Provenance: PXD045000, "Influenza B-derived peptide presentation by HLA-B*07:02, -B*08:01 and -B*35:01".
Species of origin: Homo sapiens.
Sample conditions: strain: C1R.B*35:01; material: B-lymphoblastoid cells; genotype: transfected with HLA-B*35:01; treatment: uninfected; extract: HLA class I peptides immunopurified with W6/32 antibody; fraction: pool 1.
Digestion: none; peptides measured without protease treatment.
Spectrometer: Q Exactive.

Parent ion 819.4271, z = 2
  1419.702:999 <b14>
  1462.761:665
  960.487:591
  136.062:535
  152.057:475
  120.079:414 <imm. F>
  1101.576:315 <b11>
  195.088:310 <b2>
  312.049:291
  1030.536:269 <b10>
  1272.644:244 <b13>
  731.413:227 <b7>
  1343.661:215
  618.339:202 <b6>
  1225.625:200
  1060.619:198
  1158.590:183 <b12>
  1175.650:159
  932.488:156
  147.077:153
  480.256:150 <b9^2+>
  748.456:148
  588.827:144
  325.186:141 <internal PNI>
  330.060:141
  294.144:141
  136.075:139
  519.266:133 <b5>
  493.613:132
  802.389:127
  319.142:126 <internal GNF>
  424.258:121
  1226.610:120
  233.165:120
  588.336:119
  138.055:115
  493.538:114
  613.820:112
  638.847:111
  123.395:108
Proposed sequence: GHPNIVINNAAGNFIS
Posterior probability: 99%
Modifications: none
Matched intensity: 40%
Precursor neutral mass: 1636.840 Da
Residues whose order the peaks leave open: G1-H2, P3-I5, I15-S16